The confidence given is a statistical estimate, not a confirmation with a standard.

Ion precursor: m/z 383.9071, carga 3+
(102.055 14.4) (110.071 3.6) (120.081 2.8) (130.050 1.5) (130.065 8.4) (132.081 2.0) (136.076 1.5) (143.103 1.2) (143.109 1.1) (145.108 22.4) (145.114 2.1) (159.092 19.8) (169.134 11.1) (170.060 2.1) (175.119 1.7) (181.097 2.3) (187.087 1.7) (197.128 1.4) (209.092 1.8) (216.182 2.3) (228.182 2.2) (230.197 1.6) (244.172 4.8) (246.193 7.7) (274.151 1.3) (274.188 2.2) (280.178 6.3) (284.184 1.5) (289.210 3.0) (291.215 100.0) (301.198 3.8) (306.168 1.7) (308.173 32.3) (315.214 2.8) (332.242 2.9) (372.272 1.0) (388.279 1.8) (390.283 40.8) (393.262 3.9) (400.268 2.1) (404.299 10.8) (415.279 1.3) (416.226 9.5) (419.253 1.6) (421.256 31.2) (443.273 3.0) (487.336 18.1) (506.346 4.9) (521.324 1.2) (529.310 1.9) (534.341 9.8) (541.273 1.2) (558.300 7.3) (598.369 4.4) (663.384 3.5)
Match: [iTRAQ4plex]-YLIEPVK[iTRAQ4plex], high, 99%
PTMs: an iTRAQ 4-plex tag on the N-terminus and an iTRAQ 4-plex tag on K7 | Molecular formula: C50[13C]6H92N10[15N]2O13 | Bond coverage: 6 of 6 | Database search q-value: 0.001 | From protein: Disintegrin and metalloproteinase domain-containing protein 7 (Adam7, O35227) | Location: 140-146 | Stretches of unproven order: none
Explained peaks:
  291.215 y(1)
  390.283 y(2)
  487.336 y(3)
  244.172 y(3)++
  308.173 b(1)
  421.256 b(2)
  534.341 b(3)
  663.384 b(4)
  274.188 y(1)-NH3
  372.272 y(2)-H2O
  598.369 y(4)-H2O
  280.178 a(1)
  393.262 a(2)
  506.346 a(3)
  169.134 int. PV-CO
  197.128 int. PV
  102.055 immonium E
  136.076 immonium Y
  145.108 intact tag

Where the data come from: Sample origin: Mus musculus. The sample: material: sperm; itraq mix: Cmtm4 knockout and wild type. The proteins had been digested by trypsin. The instrument used was Q Exactive.